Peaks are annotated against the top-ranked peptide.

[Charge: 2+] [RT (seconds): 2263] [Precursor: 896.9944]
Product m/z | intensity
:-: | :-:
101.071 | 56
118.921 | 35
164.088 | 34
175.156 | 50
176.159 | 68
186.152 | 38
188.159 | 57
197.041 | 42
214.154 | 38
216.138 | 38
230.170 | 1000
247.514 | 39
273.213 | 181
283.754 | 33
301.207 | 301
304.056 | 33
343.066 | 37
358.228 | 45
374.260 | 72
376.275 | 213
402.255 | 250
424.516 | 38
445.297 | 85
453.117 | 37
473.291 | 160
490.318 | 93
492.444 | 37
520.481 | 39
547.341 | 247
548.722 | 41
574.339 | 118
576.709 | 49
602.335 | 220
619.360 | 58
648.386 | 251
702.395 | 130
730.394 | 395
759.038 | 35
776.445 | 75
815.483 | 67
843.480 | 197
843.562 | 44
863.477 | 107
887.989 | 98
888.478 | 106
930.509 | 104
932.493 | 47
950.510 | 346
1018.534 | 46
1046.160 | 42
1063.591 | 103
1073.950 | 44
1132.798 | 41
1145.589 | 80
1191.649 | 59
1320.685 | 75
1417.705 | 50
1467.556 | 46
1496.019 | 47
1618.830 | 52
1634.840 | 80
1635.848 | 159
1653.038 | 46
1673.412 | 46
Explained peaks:
y1+: 376.275
y2+: 490.318
y3+: 547.341
y4+: 648.386
y5+: 776.445
y6+: 863.477
y7+: 950.510
y8+: 1063.591
y9+: 1191.649
y10+: 1320.685
b1+: 301.207
b2+: 402.255
b3+: 473.291
b4+: 602.335
b5+: 730.394
b6+: 843.480
b7+: 930.509
b9+: 1145.589
b12+: 1417.705
y7-H2O+: 932.493
a1+: 273.213
a2+: 374.260
a3+: 445.297
a4+: 574.339
a5+: 702.395
a6+: 815.483
p-H2O++: 887.989
p-NH3++: 888.478
imm. Q: 101.071
intact tag: 230.170
What it could be:
1) (tmt)-ATAEQISSQTGNK(tmt) (0.99)
Modified residues: a TMT 6/10/11-plex tag on the N-terminus and a TMT 6/10/11-plex tag on K13 | Chemical formula: C69[13C]8H131N19[15N]2O27 | Monoisotopic mass: 1791.9732 Da | Share of listed intensity explained: 77% | From protein: 2,4-dienoyl-CoA reductase [(3E)-enoyl-CoA-producing], mitochondrial (DECR1, G1SQS9) | Position in protein: 98-110 | Organism: Oryctolagus cuniculus | Measured neutral mass: 1791.974 Da | Order not shown by the fragments: none

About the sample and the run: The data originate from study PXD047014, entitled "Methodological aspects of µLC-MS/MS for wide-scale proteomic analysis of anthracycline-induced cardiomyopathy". Source species: Oryctolagus cuniculus. Sample details: strain: New Zealand White; material: left ventricular myocardium; tmt channels: daunorubicin-treated and saline control, 3 animals each. Digestion: trypsin. These are HCD spectra acquired on Q Exactive.